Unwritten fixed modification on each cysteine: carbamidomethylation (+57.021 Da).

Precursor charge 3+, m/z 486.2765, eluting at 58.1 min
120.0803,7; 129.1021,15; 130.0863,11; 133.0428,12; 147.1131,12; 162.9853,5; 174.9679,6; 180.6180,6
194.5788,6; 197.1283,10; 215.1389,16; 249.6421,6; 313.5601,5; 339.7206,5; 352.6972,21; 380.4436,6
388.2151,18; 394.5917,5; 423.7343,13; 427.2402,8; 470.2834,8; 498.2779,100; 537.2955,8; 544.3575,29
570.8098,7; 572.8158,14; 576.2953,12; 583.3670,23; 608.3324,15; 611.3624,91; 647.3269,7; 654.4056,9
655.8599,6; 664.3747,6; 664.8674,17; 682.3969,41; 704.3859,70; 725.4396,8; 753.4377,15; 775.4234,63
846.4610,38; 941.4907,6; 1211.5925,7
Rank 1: [Carbamyl]-VRAGALAACARLGK - 80% / something else - 20%
Observed mass: 1455.808 Da
Labelled peaks: {"129.1021": "y1-H2O", "130.0863": "y1-NH3", "133.0428": "imm C(cam)", "147.1131": "y1", "249.6421": "b5++", "352.6972": "y6++", "388.2151": "y7++", "423.7343": "y8++", "427.2402": "b4", "470.2834": "a5", "498.2779": "b5", "544.3575": "y5", "570.8098": "b11++", "583.3670": "a6", "611.3624": "b6", "654.4056": "a7", "655.8599": "b13++", "682.3969": "b7", "704.3859": "y6", "725.4396": "a8", "753.4377": "b8", "775.4234": "y7", "846.4610": "y8"}

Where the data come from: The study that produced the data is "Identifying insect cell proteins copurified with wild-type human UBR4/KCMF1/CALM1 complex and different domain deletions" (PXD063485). Organism of origin: Trichoplusia ni. Conditions of this sample: strain: High Five cells; material: purified recombinant human UBR4/KCMF1/CALM1 complex with copurified insect proteins; extract: HisTrap affinity and size-exclusion purification. Protease for the digest: trypsin. Measured on Orbitrap Exploris 480 (HCD).